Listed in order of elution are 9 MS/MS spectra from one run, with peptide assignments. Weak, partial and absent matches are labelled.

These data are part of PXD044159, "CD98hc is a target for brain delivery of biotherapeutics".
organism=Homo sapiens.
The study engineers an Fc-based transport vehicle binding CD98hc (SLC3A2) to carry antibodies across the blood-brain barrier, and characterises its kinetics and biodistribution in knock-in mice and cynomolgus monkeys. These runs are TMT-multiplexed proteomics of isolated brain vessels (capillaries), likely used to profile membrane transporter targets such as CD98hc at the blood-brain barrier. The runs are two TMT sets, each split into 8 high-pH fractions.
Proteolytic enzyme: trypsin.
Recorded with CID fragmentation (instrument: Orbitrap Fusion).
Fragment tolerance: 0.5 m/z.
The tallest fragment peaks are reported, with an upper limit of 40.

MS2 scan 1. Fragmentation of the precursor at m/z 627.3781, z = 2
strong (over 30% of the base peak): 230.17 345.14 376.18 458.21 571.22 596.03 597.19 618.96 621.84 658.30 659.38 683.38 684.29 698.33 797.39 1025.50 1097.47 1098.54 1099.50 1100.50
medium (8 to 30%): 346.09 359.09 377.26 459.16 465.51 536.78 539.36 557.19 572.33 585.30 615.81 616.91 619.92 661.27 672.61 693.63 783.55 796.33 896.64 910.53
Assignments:
  458.21 b2
  376.18 y1
  683.38 y4
  345.14 b1
  571.22 b3
  459.16 b2 isotope
  796.33 y5
  377.26 y1 isotope
  539.36 y2
Rank 1: (+229.16)-DIIGSYK(+229.16)
Conf.: moderate, 70%
Other contenders: n/a

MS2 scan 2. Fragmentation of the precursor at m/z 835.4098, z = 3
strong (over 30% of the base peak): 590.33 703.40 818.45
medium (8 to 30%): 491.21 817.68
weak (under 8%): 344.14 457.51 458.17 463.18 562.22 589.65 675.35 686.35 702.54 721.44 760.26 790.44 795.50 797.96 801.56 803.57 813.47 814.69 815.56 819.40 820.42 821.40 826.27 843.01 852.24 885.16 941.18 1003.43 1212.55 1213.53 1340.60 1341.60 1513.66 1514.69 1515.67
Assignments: none made
Rank 1: no confident match

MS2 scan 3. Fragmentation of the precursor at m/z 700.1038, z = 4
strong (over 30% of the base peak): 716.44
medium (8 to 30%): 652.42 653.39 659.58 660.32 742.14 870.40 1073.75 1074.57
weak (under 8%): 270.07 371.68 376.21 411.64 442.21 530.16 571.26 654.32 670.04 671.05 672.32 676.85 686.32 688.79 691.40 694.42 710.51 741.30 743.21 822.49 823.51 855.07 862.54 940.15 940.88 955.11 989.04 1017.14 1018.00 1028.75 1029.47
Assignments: none made
Rank 1: unidentified

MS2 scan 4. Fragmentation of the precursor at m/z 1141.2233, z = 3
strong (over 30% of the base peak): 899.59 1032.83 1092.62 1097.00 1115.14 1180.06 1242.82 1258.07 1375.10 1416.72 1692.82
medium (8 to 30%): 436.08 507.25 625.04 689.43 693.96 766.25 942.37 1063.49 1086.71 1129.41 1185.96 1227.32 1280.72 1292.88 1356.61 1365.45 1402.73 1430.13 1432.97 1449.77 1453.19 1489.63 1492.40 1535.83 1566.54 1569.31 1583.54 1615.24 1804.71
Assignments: none made
Rank 1: no reliable match

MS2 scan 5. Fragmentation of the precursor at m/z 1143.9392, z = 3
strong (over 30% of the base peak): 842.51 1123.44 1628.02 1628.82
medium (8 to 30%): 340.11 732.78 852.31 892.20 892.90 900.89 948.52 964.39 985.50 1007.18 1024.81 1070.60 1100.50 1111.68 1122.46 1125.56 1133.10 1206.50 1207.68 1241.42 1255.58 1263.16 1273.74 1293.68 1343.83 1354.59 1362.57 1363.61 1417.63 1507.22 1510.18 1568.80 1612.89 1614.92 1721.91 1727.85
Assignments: none made
Rank 1: no reliable match

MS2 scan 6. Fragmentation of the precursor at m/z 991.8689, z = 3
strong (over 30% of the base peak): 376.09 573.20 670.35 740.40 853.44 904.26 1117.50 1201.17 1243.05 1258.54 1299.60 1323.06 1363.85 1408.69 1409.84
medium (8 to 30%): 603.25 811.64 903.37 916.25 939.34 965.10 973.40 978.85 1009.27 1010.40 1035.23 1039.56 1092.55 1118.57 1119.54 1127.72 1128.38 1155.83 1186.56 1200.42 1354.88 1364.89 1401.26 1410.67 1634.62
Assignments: none made
Rank 1: unidentified

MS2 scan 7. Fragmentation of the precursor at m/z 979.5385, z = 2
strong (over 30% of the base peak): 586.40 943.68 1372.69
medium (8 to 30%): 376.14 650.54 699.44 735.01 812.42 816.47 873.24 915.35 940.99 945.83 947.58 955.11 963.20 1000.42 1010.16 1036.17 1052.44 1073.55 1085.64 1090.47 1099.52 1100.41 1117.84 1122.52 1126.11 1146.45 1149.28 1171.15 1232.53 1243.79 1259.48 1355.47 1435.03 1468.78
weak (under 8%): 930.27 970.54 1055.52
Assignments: none made
Rank 1: unassigned

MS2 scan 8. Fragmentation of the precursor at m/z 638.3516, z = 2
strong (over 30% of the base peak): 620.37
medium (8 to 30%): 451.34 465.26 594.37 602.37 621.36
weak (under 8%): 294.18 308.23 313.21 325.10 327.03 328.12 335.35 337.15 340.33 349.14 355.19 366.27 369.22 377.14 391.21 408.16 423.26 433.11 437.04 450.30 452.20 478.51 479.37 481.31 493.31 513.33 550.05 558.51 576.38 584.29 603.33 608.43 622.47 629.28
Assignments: none made
Rank 1: unknown

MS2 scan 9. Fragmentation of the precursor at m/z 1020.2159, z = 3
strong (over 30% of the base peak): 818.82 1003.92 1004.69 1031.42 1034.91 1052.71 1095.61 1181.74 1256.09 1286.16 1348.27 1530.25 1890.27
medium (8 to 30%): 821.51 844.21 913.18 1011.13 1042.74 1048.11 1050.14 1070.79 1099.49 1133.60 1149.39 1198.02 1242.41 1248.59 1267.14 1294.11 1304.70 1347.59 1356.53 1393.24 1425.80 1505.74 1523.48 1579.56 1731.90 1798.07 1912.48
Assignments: none made
Rank 1: no peptide assigned